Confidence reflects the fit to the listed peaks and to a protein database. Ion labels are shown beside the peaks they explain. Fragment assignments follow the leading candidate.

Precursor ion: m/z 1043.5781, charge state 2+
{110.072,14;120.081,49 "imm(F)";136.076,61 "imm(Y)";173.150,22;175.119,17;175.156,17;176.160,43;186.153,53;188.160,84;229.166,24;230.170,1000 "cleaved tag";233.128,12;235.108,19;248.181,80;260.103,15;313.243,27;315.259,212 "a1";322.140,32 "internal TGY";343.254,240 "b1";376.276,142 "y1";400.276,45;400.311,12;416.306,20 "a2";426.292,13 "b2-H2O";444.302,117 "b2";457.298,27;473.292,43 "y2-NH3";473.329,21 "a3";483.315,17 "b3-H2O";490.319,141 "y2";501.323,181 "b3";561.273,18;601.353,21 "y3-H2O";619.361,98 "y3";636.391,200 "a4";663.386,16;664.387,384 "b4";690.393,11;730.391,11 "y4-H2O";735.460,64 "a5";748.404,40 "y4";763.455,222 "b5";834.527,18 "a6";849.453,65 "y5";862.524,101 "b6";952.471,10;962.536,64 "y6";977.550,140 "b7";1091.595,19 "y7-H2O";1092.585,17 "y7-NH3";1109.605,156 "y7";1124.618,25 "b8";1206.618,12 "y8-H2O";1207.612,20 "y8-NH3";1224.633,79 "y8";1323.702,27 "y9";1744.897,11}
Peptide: (tmt)-ITGYVVDFLTEENK(tmt) (almost certain, 99%)
Modifications: a TMT 6/10/11-plex tag on the N-terminus and a TMT 6/10/11-plex tag on K14; Calculated mass: 2085.1400 Da; Bonds covered: 13 of 13; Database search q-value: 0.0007; Protein's organism: Mus musculus; Precursor neutral mass: 2085.142 Da; Order taken from the database: none

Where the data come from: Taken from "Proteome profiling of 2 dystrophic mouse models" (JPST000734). The sample material stems from Mus musculus. Recorded for this sample: strain: C57BL/6 background; material: tibialis anterior muscle; health: mixed: healthy and Duchenne muscular dystrophy models; time: 16 weeks of age; multiplexed genotypes: wild type, mdx, mdx52 (3 mice each); fraction: IEF fraction 20. The proteins had been digested by trypsin. Measured on Q Exactive (HCD).